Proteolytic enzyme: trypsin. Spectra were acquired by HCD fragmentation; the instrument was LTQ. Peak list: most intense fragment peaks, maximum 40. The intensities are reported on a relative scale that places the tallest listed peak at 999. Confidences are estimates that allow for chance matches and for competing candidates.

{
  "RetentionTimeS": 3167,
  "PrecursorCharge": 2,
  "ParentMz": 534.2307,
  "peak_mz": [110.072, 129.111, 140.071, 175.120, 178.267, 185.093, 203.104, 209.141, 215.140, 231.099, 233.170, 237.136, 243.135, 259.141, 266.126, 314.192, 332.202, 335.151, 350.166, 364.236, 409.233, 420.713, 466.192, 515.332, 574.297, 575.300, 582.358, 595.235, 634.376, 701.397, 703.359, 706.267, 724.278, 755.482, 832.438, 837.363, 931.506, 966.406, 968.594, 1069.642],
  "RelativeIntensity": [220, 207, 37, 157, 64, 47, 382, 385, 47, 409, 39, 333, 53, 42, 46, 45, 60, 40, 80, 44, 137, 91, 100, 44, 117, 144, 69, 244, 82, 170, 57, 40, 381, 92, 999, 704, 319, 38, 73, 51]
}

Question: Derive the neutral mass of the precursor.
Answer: 1066.447 Da [(m/z − 1.00728) × 2].

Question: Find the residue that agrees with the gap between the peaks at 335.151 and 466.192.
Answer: The distance between the peaks is 131.041, which fits the residue mass of methionine (M), 131.040.

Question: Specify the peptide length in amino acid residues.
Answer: 8 residues.

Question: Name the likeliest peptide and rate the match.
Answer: TELEEMC(cam)R [very high, 99%]

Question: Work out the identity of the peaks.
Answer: 175.120 y1 | 203.104 a2 | 231.099 b2 | 335.151 y2 | 466.192 y3 | 595.235 y4 | 706.267 y5-H2O | 724.278 y5 | 837.363 y6 | 966.406 y7
Likely also present: HVMGEVAGIR (2+, m/z 534.79): 237.136 b2 | 515.332 y5 | 701.397 y7 | 832.438 y8 | 931.506 y9